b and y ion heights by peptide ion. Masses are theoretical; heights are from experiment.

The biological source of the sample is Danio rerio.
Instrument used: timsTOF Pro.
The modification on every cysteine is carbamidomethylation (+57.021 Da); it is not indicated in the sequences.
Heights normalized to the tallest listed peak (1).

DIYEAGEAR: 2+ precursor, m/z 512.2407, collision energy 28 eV
-----
229.118,0.671 (b2)
392.182,1.000 (b3)
432.220,0.722 (y4)
503.257,0.861 (y5)
521.224,0.114 (b4)
632.300,0.671 (y6)
795.363,0.848 (y7)
908.447,0.279 (y8)
-----

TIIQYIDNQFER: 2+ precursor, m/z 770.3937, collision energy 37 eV
-----
215.139,0.796 (b2)
304.162,0.881 (y2)
328.223,0.491 (b3)
451.230,0.763 (y3)
456.282,0.169 (b4)
579.289,0.898 (y4)
619.345,0.864 (b5)
693.331,1.000 (y5)
808.358,0.153 (y6)
921.442,0.695 (y7)
1084.506,0.610 (y8)
1212.564,0.153 (y9)
1325.648,0.525 (y10)
-----

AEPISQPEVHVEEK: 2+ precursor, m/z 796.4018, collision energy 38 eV
-----
298.140,0.231 (b3)
405.198,0.322 (y3)
411.224,0.149 (b4)
498.256,0.212 (b5)
504.266,0.144 (y4)
626.314,0.279 (b6)
641.325,0.111 (y5)
723.367,0.250 (b7)
740.394,0.260 (y6)
869.436,0.106 (y7)
951.478,0.183 (b9)
966.489,1.000 (y8)
1088.537,0.043 (b10)
1094.548,0.053 (y9)
1181.580,0.269 (y10)
1187.605,0.144 (b11)
1294.664,0.091 (y11)
1391.717,0.043 (y12)
-----

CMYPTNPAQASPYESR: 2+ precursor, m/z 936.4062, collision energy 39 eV
-----
262.151,0.210 (y2)
292.078,1.000 (b2)
391.194,0.076 (y3)
455.142,0.723 (b3)
552.195,0.269 (b4)
554.257,0.487 (y4)
651.310,0.437 (y5)
653.242,0.689 (b5)
738.342,0.185 (y6)
767.285,0.437 (b6)
809.379,0.479 (y7)
864.338,0.084 (b7)
935.375,0.294 (b8)
937.437,0.790 (y8)
1105.527,0.185 (y10)
1134.471,0.160 (b10)
1320.618,0.386 (y12)
1417.671,0.378 (y13)
-----

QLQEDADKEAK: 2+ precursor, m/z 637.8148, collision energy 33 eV
-----
218.150,0.421 (y2)
242.150,0.514 (b2)
347.193,0.570 (y3)
370.208,0.215 (b3)
475.287,0.542 (y4)
499.251,0.766 (b4)
590.314,0.178 (y5)
614.278,0.206 (b5)
661.352,1.000 (y6)
776.378,0.439 (y7)
800.342,0.561 (b7)
905.421,0.290 (y8)
1033.480,0.178 (y9)
1057.480,0.271 (b9)
1146.564,0.365 (y10)
-----

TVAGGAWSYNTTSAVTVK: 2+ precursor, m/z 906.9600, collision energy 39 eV
-----
246.181,0.531 (y2)
272.160,0.367 (b3)
329.182,0.250 (b4)
347.229,1.000 (y3)
386.203,0.586 (b5)
446.297,0.656 (y4)
457.241,0.570 (b6)
517.334,0.203 (y5)
604.366,0.500 (y6)
643.320,0.922 (b7)
705.414,0.453 (y7)
730.352,0.227 (b8)
806.462,0.344 (y8)
893.415,0.070 (b9)
920.505,0.086 (y9)
1007.458,0.078 (b10)
1083.568,0.078 (y10)
1108.506,0.289 (b11)
1170.600,0.508 (y11)
1356.679,0.188 (y12)
1367.623,0.148 (b14)
1541.759,0.086 (y15)
-----

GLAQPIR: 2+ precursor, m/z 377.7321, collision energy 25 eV
-----
242.150,0.018 (b3)
288.203,0.034 (y2)
370.208,0.009 (b4)
385.256,1.000 (y3)
513.314,0.188 (y4)
580.345,0.019 (b6)
584.352,0.469 (y5)
697.436,0.046 (y6)
-----

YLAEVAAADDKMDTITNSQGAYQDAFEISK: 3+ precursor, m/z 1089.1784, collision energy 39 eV
-----
476.271,0.447 (y4)
477.234,0.482 (b4)
623.340,0.518 (y5)
647.340,0.786 (b6)
747.843,0.696 (b14^2)
779.363,0.732 (y14^2)
789.414,0.411 (b8)
804.385,1.000 (b15^2)
809.404,0.643 (y7)
829.886,0.411 (y15^2)
904.441,0.179 (b9)
937.463,0.411 (y8)
1019.468,0.911 (b10)
1083.505,0.161 (b21^2)
1171.563,0.161 (y10)
1229.066,0.464 (b23^2)
1274.579,1.000 (y23^2)
1322.098,0.554 (b25^2)
1395.632,0.232 (b26^2)
1460.153,0.232 (b27^2)
-----

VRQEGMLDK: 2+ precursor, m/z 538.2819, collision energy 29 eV
-----
256.177,0.154 (b2)
262.140,0.644 (y2)
375.224,0.280 (y3)
384.235,0.255 (b3)
506.264,0.168 (y4)
513.278,0.301 (b4)
563.286,0.171 (y5)
570.299,0.640 (b5)
692.328,0.150 (y6)
701.340,1.000 (b6)
814.424,0.304 (b7)
820.387,0.147 (y7)
929.451,0.539 (b8)
976.488,0.031 (y8)
-----

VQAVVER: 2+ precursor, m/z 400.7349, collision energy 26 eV
-----
299.171,0.285 (b3)
304.162,0.138 (y2)
398.240,0.146 (b4)
403.230,1.000 (y3)
502.298,0.185 (y4)
573.336,0.516 (y5)
701.394,0.477 (y6)
-----

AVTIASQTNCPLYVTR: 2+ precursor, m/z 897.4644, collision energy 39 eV
-----
272.160,0.273 (b3)
276.167,0.264 (y2)
375.235,1.000 (y3)
385.245,0.397 (b4)
456.282,0.174 (b5)
538.298,0.587 (y4)
543.314,0.380 (b6)
651.382,0.198 (y5)
671.372,0.091 (b7)
748.435,0.570 (y6)
772.420,0.364 (b8)
886.463,0.182 (b9)
908.466,0.289 (y7)
1022.509,0.446 (y8)
1046.494,0.074 (b10)
1123.556,0.083 (y9)
1251.615,0.331 (y10)
1256.630,0.405 (b12)
1338.647,0.355 (y11)
1409.684,0.074 (y12)
-----